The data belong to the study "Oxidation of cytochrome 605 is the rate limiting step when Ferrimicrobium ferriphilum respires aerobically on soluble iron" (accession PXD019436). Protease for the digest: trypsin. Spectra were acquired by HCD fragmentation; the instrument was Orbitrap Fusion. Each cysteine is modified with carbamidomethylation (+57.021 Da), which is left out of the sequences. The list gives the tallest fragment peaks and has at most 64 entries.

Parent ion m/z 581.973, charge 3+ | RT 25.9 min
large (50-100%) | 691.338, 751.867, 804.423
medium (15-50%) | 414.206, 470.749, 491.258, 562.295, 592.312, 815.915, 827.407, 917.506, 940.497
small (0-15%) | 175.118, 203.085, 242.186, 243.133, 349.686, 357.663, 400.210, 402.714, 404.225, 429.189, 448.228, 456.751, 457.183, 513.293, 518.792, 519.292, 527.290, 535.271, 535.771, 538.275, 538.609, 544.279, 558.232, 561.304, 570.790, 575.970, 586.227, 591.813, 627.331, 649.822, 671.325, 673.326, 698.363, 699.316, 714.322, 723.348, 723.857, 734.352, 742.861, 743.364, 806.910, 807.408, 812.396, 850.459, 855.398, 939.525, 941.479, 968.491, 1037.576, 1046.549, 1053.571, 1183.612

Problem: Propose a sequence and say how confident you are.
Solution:
1. IKGFDHEILEASTQR (almost certain)

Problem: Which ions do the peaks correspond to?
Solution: 175.118 is y1 | 242.186 is b2 | 243.133 is int(EI) | 349.686 is b6++ | 402.714 is y7++ | 404.225 is y3 | 414.206 is b7++ | 457.183 is int(GFDH) | 470.749 is b8++ | 491.258 is y4 | 527.290 is b9++ | 544.279 is b5-NH3 | 561.304 is b5 | 562.295 is y5 | 575.970 is prec-H2O+++ | 591.813 is b10++ | 592.312 is y10++ | 627.331 is b11++ | 649.822 is y11++ | 673.326 is y6-H2O | 691.338 is y6 | 698.363 is b6 | 742.861 is y13-H2O++ | 743.364 is y13-H2O++ 13C | 751.867 is y13++ | 804.423 is y7 | 806.910 is y14-H2O++ | 807.408 is y14-NH3++ | 815.915 is y14++ | 827.407 is b7 | 917.506 is y8 | 940.497 is b8 | 1046.549 is y9 | 1053.571 is b9 | 1183.612 is y10

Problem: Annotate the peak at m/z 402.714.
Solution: m/z 402.714 is assigned as y7++, that is, the last 7 residues (LEASTQR), charge 2+.